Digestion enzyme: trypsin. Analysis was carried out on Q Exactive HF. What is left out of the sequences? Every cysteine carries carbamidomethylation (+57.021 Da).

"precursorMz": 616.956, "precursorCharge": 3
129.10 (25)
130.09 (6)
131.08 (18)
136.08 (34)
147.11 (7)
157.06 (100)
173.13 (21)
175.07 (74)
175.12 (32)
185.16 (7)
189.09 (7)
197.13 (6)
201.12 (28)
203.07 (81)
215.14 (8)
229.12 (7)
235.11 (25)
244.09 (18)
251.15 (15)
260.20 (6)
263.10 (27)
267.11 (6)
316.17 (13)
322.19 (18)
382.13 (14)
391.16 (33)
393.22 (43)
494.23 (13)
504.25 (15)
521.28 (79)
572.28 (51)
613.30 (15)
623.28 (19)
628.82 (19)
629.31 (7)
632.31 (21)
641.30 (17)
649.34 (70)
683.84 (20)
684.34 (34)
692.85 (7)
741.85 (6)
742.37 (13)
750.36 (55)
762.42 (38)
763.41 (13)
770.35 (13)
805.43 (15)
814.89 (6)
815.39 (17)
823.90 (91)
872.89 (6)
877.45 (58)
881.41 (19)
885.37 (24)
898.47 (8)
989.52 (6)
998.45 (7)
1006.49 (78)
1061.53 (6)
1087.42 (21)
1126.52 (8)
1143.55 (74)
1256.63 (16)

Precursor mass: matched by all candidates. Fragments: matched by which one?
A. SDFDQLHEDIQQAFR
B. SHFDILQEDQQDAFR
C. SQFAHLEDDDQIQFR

Choice A (SDFDQLHEDIQQAFR). The number of matched b and y ions is 18 for A, 4 for B and 4 for C.

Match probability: 99%
Assigned peaks: [(175.07, "a2+"), (175.12, "y1+"), (201.12, "int DI-CO"), (203.07, "b2+"), (229.12, "int DI"), (235.11, "int DF-CO"), (244.09, "int DQ"), (251.15, "int LH"), (263.10, "int DF"), (267.11, "int HE"), (322.19, "y2+"), (382.13, "int HED"), (391.16, "int FDQ"), (393.22, "y3+"), (494.23, "int DQLH"), (504.25, "y4-NH3+"), (521.28, "y4+"), (572.28, "y9++"), (628.82, "y10++"), (632.31, "y5-NH3+"), (649.34, "y5+"), (683.84, "y11-H2O++"), (684.34, "y11-NH3++"), (692.85, "y11++"), (741.85, "y12-NH3++"), (750.36, "y12++"), (762.42, "y6+"), (814.89, "y13-H2O++"), (815.39, "y13-NH3++"), (823.90, "y13++"), (877.45, "y7+"), (881.41, "y14++"), (1006.49, "y8+"), (1087.42, "b9+"), (1126.52, "y9-NH3+"), (1143.55, "y9+"), (1256.63, "y10+")]